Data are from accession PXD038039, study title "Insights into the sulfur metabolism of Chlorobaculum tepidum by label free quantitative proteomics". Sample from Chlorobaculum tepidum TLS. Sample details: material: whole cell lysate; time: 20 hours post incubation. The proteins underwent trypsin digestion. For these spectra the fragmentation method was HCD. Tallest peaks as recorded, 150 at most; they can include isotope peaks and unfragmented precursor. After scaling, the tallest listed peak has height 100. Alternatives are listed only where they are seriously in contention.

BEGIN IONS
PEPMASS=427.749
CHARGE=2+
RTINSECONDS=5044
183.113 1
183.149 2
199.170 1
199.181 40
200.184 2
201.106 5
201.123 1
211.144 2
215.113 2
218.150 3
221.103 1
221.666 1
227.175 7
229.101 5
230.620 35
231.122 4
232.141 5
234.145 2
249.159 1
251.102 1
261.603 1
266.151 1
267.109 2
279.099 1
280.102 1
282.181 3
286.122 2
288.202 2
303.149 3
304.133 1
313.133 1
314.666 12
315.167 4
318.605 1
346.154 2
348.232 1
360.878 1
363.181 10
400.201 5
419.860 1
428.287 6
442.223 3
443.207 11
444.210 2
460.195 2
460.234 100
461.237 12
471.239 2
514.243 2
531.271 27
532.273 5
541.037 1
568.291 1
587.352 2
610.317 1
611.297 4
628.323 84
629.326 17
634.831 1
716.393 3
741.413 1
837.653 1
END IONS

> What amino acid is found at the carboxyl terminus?
Arginine (R)

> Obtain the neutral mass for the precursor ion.
853.483 Da = 2 × (m/z − 1.00728).

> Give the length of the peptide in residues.
A total of 8 residues.

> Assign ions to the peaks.
183.149 (int LP-CO) | 199.181 (a2+) | 200.184 (a2+ iso1) | 201.106 (int PM-CO) | 211.144 (int LP) | 215.113 (y2-NH3+) | 227.175 (b2+) | 229.101 (int PM) | 230.620 (y4++) | 231.122 (y4++ iso1) | 232.141 (y2+) | 266.151 (int PAP) | 282.181 (int LPA) | 286.122 (int PMG) | 314.666 (y6++) | 315.167 (y6++ iso1) | 346.154 (y3-NH3+) | 363.181 (y3+) | 442.223 (y4-H2O+) | 443.207 (y4-NH3+) | 444.210 (y4-NH3+ iso1) | 460.234 (y4+) | 461.237 (y4+ iso1) | 514.243 (y5-NH3+) | 531.271 (y5+) | 532.273 (y5+ iso1) | 611.297 (y6-NH3+) | 628.323 (y6+) | 629.326 (y6+ iso1) | 741.413 (y7+)

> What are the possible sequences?
LLPAPMGR - confident

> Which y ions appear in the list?
y2, y3, y4, y5, y6 and y7.